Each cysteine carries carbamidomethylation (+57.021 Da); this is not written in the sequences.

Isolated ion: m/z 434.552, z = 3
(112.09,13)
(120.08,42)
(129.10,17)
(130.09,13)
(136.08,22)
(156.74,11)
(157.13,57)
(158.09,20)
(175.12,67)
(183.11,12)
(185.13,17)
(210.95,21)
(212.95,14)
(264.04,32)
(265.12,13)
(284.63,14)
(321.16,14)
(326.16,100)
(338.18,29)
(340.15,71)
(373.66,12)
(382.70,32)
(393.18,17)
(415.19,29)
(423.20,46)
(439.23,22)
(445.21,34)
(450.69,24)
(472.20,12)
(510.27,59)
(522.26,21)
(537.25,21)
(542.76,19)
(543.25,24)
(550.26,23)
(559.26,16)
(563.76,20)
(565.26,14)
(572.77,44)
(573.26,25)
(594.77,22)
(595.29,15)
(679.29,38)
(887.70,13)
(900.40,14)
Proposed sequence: LALDVEIATYR, carrying a calcium ion in place of two protons (+37.947 Da) at an undetermined site
P(correct): 90%
Peaks accounted for: 175.12 y1; 338.18 y2; 439.23 y3; 510.27 y4; 445.21 y7(2+); 559.26 y9(2+); 594.77 y10(2+); 185.13 b2; 679.29 b6; 158.09 y1-NH3; 321.16 y2-NH3; 550.26 y9-H2O(2+); 157.13 a2; 112.09 imm(R-NH3); 136.08 imm(Y)

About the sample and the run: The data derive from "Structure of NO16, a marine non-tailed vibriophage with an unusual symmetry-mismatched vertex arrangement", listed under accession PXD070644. Species in the dataset: Vibrio anguillarum and Elsinorevirus NO16. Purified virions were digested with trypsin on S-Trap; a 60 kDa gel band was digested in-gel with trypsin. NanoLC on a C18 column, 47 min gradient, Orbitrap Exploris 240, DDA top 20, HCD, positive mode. Cleavage enzyme: trypsin. Data were collected with HCD fragmentation on Orbitrap Exploris 240.